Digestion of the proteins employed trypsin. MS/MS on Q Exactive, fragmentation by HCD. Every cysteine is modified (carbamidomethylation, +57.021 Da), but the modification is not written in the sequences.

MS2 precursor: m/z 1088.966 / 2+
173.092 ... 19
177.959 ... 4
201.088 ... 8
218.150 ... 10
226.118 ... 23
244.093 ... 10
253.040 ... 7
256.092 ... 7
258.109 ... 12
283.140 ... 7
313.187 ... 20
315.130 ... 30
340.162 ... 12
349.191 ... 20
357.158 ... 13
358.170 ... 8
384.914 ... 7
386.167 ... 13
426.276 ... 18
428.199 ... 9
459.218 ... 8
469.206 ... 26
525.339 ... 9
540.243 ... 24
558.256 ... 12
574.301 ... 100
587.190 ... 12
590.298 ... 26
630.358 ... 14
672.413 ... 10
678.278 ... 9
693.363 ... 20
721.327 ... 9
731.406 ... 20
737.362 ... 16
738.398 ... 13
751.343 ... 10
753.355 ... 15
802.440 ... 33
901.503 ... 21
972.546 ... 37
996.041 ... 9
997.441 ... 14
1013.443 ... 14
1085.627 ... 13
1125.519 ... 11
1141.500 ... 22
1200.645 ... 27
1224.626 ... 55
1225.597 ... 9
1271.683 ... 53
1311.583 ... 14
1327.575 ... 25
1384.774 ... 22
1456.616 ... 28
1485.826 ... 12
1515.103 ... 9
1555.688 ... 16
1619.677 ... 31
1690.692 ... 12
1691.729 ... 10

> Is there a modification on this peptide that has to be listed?
Yes, namely oxidation on M13.

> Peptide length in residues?
19 residues.

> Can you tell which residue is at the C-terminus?
Lysine (K).

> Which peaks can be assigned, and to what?
218.150 = y2 +AK; 349.191 = y3 +M; 574.301 = y5 +PQ; 737.362 = y6 +Y; 1013.443 = y8 +EM[Oxidation]; 1141.500 = y9 +Q; 1327.575 = y10 +W; 1456.616 = y11 +E; 1619.677 = y12 +Y; 173.092 = b2 +TA; 358.170 = b5 +AGG; 558.256 = b7 +EA; 1555.688 = y12-64; 226.118 = b3-18; 283.140 = b4-18; 340.162 = b5-18; 469.206 = b6-18; 540.243 = b7-18; 244.093 = int GGE; 258.109 = int GEA; 315.130 = int AGGE; 357.158 = int PQM; 428.199 = int PQMA

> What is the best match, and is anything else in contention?
TAAGGEAYEWQEM[Oxidation]YPQMAK
Assignment confidence: almost certain, 98%

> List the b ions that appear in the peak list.
b2, b5 and b7.

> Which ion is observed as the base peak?
At m/z 574.301: y5, corresponding to the last 5 residues (PQMAK), charge 1+.

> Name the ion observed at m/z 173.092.
The ion at m/z 173.092 is b2, corresponding to the first 2 residues (TA), charge 1+.

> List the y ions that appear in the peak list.
y2, y3, y5, y6, y8, y9, y10, y11 and y12.